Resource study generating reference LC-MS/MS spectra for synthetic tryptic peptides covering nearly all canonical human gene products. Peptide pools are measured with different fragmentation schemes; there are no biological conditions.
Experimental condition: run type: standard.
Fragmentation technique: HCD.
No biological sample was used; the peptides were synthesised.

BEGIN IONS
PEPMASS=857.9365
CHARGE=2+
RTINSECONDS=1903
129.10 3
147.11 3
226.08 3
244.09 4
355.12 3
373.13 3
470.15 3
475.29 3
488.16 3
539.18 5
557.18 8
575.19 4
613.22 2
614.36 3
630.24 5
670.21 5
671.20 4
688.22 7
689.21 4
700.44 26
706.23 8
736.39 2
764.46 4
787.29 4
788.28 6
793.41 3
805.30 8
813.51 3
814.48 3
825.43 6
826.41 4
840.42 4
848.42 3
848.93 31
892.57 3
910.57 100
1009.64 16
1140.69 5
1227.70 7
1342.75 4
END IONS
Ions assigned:
y1	147.11
y4	475.29
y6	700.44
y7	813.51
y8	910.57
y9	1009.64
y10	1140.69
y11	1227.70
y11++	614.36
y12	1342.75
y13++	736.39
y14++	793.41
b2	244.09
b3	373.13
b4	488.16
b5	575.19
b6	706.23
b7	805.30
y1-H2O	129.10
y8-H2O	892.57
b2-H2O	226.08
b3-H2O	355.12
b4-H2O	470.15
b5-H2O	557.18
b6-H2O	688.22
b6-NH3	689.21
b7-H2O	787.29
b7-NH3	788.28
p-H2O++	848.93
First choice: ENEDSMVPLPKQSLK
Chance of being right: 0.99
Elemental formula: C73H123N19O26S
Bond coverage: 11 of 14
Measured neutral mass: 1713.858 Da